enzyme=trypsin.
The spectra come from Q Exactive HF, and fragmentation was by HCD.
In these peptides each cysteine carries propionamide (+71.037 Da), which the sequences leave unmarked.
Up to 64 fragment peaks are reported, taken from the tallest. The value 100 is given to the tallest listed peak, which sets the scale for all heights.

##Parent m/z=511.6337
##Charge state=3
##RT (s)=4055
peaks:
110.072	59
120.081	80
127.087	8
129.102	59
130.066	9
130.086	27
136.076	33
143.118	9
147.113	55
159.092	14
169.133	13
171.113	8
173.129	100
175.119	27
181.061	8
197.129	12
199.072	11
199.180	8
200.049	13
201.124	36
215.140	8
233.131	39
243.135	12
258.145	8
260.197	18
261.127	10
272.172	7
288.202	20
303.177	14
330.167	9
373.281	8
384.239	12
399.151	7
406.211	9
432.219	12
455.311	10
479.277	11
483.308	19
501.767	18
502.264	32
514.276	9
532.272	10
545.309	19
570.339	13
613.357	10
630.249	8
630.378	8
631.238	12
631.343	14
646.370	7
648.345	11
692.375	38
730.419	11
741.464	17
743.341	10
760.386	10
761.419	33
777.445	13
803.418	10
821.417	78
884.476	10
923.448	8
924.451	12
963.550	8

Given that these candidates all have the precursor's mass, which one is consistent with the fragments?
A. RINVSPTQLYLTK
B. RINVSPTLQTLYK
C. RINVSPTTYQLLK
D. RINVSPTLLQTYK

C

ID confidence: 99%
Fragment matches: 127.087 [b2-NH3++], 129.102 [y1-H2O], 130.086 [y1-NH3], 136.076 [Y immonium], 147.113 [y1], 260.197 [y2], 373.281 [y3], 384.239 [b3], 455.311 [a4], 483.308 [b4], 570.339 [b5], 963.550 [y8]